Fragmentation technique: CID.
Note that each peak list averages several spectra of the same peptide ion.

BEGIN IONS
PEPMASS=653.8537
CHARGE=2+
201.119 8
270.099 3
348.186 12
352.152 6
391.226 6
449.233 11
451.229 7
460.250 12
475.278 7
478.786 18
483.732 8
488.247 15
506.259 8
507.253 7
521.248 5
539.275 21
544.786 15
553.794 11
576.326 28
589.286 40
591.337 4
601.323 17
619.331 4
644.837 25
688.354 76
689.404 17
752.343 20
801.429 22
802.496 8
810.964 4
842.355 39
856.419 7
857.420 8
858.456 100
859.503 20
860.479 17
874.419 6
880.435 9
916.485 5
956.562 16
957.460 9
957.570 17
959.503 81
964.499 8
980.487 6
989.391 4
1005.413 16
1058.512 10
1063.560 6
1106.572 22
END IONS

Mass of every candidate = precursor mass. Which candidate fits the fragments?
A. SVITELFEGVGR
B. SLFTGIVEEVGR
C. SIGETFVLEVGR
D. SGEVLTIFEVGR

B
b and y ion matches: 0 for A, 13 for B, 5 for C and 1 for D.

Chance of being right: 0.99
Annotated peaks:
y4+	460.250
y5+	589.286
y6+	688.354
y7+	801.429
y8+	858.456
y9+	959.503
y10+	1106.572
y10++	553.794
b2+	201.119
b3+	348.186
b4+	449.233
b5+	506.259
b6+	619.331
y10-H2O++	544.786
b5-H2O+	488.247
b6-H2O+	601.323
a6+	591.337
parent-H2O++	644.837